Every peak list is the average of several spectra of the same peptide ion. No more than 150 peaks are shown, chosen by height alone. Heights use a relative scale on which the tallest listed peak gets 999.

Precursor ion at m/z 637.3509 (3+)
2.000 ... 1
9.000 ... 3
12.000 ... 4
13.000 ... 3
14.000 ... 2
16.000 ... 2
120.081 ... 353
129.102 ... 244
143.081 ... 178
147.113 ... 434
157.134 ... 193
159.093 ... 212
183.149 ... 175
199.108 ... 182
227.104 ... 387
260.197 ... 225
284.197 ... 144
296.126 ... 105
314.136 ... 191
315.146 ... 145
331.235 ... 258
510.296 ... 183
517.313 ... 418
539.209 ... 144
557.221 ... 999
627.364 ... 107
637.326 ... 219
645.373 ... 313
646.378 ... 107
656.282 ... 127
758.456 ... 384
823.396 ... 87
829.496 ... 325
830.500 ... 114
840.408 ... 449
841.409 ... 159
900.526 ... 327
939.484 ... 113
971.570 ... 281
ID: IGLPESQDVAAALQWAIK [confident]
Calculated mass: 1909.0309 Da
Explained intensity: 84%
Species: Escherichia coli
Residues whose order the peaks leave open: I1-L3, P4-E5, S6-D8
Explained peaks: 147.11 (y_1 +K), 260.20 (y_2 +I), 331.24 (y_3 +A), 517.31 (y_4 +W), 645.37 (y_5 +Q), 758.46 (y_6 +L), 829.50 (y_7 +A), 900.53 (y_8 +A), 971.57 (y_9 +A), 284.20 (b_3 +IGL), 510.30 (b_5 +PE), 840.41 (b_8 +SQD), 939.48 (b_9 +V), 129.10 (y_1-H2O), 143.08 (internal AA), 199.11 (internal PE-CO), 227.10 (internal PE), 296.13 (internal PES-H2O), 314.14 (internal PES), 315.15 (internal QW), 557.22 (internal PESQD), 656.28 (internal PESQDV), 159.09 (Imm-W), 646.38 (y_5 isotope), 830.50 (y_7 isotope), 841.41 (b_8 isotope)

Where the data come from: Material from Escherichia coli was analysed. Dissociation method: HCD.